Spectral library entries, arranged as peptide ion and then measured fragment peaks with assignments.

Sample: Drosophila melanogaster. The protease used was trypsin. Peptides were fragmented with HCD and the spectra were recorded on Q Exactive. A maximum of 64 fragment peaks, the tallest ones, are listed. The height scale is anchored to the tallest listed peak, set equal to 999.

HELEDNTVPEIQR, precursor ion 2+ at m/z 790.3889
BEGIN PEAKS
mass=101.071;height=130 immonium Q
mass=102.055;height=100 immonium E
mass=110.071;height=999 immonium H
mass=116.070;height=69
mass=120.081;height=101
mass=129.102;height=207
mass=130.086;height=62
mass=130.097;height=78
mass=136.076;height=166
mass=138.066;height=61
mass=143.081;height=122
mass=147.112;height=85
mass=158.092;height=64 y1-NH3
mass=171.076;height=131
mass=173.128;height=78 int(TV-CO)
mass=175.119;height=641 y1
mass=189.086;height=132
mass=194.092;height=74
mass=201.123;height=133 int(TV)
mass=215.139;height=81
mass=221.103;height=103
mass=227.102;height=68 int(PE)
mass=229.116;height=111
mass=239.113;height=346 a2
mass=242.149;height=68 int(IQ)
mass=249.098;height=262 b2-H2O
mass=267.108;height=866 b2
mass=270.144;height=232
mass=274.187;height=117
mass=303.176;height=73 y2
mass=340.186;height=63 int(PEI)
mass=358.161;height=68 int(LED)
mass=362.181;height=382 b3-H2O
mass=380.192;height=132 b3
mass=403.230;height=84
mass=416.260;height=151 y3
mass=497.271;height=108
mass=509.236;height=100 b4
mass=518.254;height=63
mass=562.289;height=78
mass=604.367;height=115
mass=624.258;height=135 b5
mass=625.341;height=98
mass=642.357;height=505 y5
mass=646.314;height=123
mass=710.353;height=210
mass=711.346;height=62
mass=741.425;height=135 y6
mass=773.356;height=106
mass=774.371;height=170
mass=781.381;height=98 p-H2O^2
mass=842.469;height=112 y7
mass=866.462;height=67
mass=867.484;height=88
mass=903.413;height=201
mass=956.515;height=273 y8
mass=1004.521;height=90
mass=1034.452;height=230
mass=1071.544;height=157 y9
mass=1163.499;height=145
mass=1200.585;height=205 y10
mass=1292.549;height=131
mass=1313.667;height=497 y11
mass=1442.715;height=160 y12
END PEAKS
Probability correct: 99%

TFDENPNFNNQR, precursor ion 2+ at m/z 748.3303
BEGIN PEAKS
mass=101.071;height=163 immonium Q
mass=102.055;height=105 immonium E
mass=110.072;height=176
mass=115.087;height=60
mass=120.081;height=272 immonium F
mass=129.102;height=303
mass=130.086;height=87
mass=130.097;height=106
mass=132.077;height=99
mass=132.102;height=65
mass=136.076;height=197
mass=143.081;height=83
mass=147.113;height=132
mass=159.077;height=34
mass=169.098;height=54
mass=171.076;height=32
mass=171.113;height=33
mass=173.129;height=60
mass=175.119;height=258 y1
mass=187.143;height=69
mass=195.076;height=37
mass=199.070;height=54
mass=199.180;height=37
mass=201.123;height=89
mass=212.102;height=64 int(NP)
mass=215.138;height=72
mass=216.098;height=33 int(EN-CO)
mass=217.082;height=79 int(DE-CO)
mass=221.128;height=705 a2
mass=226.082;height=107 int(EN-H2O)
mass=226.118;height=34
mass=228.134;height=63
mass=235.108;height=35 int(FD-CO)
mass=240.097;height=34
mass=243.108;height=97 int(NQ)
mass=244.092;height=75 int(EN)
mass=244.166;height=112
mass=245.076;height=159 int(DE)
mass=249.123;height=183 b2
mass=251.102;height=97
mass=255.144;height=109
mass=263.103;height=95 int(FD)
mass=272.172;height=67
mass=303.175;height=37 y2
mass=359.121;height=68 int(DEN)
mass=364.147;height=153 b3
mass=364.187;height=93
mass=368.230;height=34
mass=400.234;height=36
mass=417.217;height=34 y3
mass=445.215;height=115 y7^2
mass=514.241;height=34 y4-NH3
mass=521.274;height=71
mass=531.263;height=191 y4
mass=678.327;height=144 y5
mass=729.373;height=37
mass=792.370;height=101 y6
mass=842.503;height=132
mass=872.416;height=124 y7-NH3
mass=889.426;height=999 y7
mass=986.453;height=33 y8-NH3
mass=1003.469;height=247 y8
mass=1132.501;height=80 y9
mass=1247.537;height=177 y10
END PEAKS
Probability correct: 99%

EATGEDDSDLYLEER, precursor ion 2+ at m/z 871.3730
BEGIN PEAKS
mass=101.071;height=59
mass=102.055;height=288 a1
mass=110.071;height=73
mass=120.081;height=102
mass=129.102;height=219
mass=130.086;height=63
mass=131.082;height=88 int(TG-CO)
mass=136.076;height=180 immonium Y
mass=141.066;height=101 int(TG-H2O)
mass=143.081;height=67
mass=147.113;height=71
mass=155.081;height=245
mass=158.093;height=88 y1-NH3
mass=159.076;height=419 int(TG)
mass=173.092;height=576 a2
mass=175.119;height=563 y1
mass=183.076;height=308 b2-H2O
mass=187.071;height=479 int(GE)
mass=197.104;height=123
mass=201.087;height=523 b2
mass=215.114;height=87
mass=238.118;height=128
mass=245.076;height=101 int(ED)
mass=253.118;height=61
mass=256.129;height=101
mass=266.113;height=214
mass=270.108;height=129 int(TGE-H2O)
mass=284.124;height=316 b3-H2O
mass=288.118;height=384 int(TGE)
mass=295.140;height=183
mass=302.097;height=164 int(GED)
mass=302.134;height=108 b3
mass=304.161;height=770 y2
mass=323.135;height=246
mass=334.154;height=59
mass=341.145;height=260 b4-H2O
mass=342.093;height=72
mass=343.162;height=64
mass=359.155;height=64 b4
mass=385.133;height=77
mass=398.167;height=79
mass=403.145;height=214 int(TGED)
mass=415.192;height=71 y3-H2O
mass=417.124;height=62 int(GEDD)
mass=433.204;height=613 y3
mass=452.177;height=125
mass=470.187;height=107 b5-H2O
mass=500.159;height=75
mass=518.169;height=110
mass=546.287;height=813 y4
mass=702.219;height=88
mass=709.352;height=937 y5
mass=720.219;height=64
mass=822.435;height=697 y6
mass=937.462;height=422 y7
mass=1024.494;height=747 y8
mass=1026.513;height=69
mass=1139.522;height=550 y9
mass=1236.540;height=93 y10-H2O
mass=1254.549;height=999 y10
mass=1365.593;height=83
mass=1383.592;height=239 y11
mass=1440.614;height=483 y12
mass=1541.664;height=163 y13
END PEAKS
Probability correct: 99%